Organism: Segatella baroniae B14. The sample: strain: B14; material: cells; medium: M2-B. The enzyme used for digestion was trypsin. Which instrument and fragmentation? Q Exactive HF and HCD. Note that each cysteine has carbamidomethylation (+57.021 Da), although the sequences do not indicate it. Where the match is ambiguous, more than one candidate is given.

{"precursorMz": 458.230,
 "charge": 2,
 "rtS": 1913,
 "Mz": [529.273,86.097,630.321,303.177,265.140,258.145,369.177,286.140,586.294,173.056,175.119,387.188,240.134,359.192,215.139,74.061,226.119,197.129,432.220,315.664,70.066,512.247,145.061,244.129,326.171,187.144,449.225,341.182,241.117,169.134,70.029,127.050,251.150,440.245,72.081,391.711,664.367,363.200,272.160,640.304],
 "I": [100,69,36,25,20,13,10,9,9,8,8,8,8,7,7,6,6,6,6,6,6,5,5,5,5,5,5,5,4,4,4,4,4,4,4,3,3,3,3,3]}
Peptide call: N[Deamidated]GLTPEQR
Match confidence: confident, 99%
Runners-up: none found
Modifications: deamidation on N1
Monoisotopic mass: 914.4458 Da
Explained intensity: 84%
Backbone bonds with an ion: 6 of 7
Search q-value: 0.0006
Source protein: Endopeptidase PepO (pepO, D8DYM9)
Fragment matches:
ion	m/z
imm. P	70.066
imm. T	74.061
imm. L/I	86.097
a2+	145.061
b2+	173.056
y1+	175.119
internal LT-CO	187.144
internal LT-H2O	197.129
internal LT	215.139
a3+	258.145
y4++	265.140
internal GLT	272.160
b3+	286.140
y2+	303.177
y5++	315.664
a4+	359.192
y6-H2O++	363.200
b4-H2O+	369.177
b4+	387.188
y7-H2O++	391.711
y3+	432.220
prec-H2O++	449.225
y4-NH3+	512.247
y4+	529.273
y5+	630.321